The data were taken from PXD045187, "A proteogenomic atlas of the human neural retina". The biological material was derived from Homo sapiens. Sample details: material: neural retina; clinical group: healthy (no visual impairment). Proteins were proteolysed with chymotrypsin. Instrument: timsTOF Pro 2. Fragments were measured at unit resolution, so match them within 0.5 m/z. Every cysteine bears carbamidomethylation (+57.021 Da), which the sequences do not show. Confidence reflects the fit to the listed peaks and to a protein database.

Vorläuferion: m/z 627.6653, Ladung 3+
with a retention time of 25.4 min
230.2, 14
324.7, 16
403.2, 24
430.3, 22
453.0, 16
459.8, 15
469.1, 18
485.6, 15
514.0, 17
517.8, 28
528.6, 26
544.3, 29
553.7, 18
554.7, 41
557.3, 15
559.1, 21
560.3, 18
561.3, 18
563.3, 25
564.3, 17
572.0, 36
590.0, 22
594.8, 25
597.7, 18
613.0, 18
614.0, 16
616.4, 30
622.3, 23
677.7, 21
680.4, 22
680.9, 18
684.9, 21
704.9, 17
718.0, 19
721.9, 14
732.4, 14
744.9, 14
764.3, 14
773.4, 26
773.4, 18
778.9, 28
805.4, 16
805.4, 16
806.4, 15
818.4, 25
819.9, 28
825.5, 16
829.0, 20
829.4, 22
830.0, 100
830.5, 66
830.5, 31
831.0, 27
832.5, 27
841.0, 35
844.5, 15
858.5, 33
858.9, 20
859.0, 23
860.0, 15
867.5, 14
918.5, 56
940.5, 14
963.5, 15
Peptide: SHPRVVELPKTDEGLGF, 99%
Modified residues: none; Calculated mass: 1879.9792 Da; Precursor mass error: -2.7 ppm; Matched intensity: 23%; Bond coverage: 8 of 16; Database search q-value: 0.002; Taxon: Homo sapiens; Stretches of unproven order: S1-H2, P3-E7, P9-D12
Peak identities: b7++ at 403.2, b8++ at 459.8, b12++ at 680.4, b13++ at 744.9, b14++ at 773.4, b7 at 805.4, y15++ at 829.0, b15++ at 830.0, b16++ at 858.5, b8 at 918.5, y9 at 963.5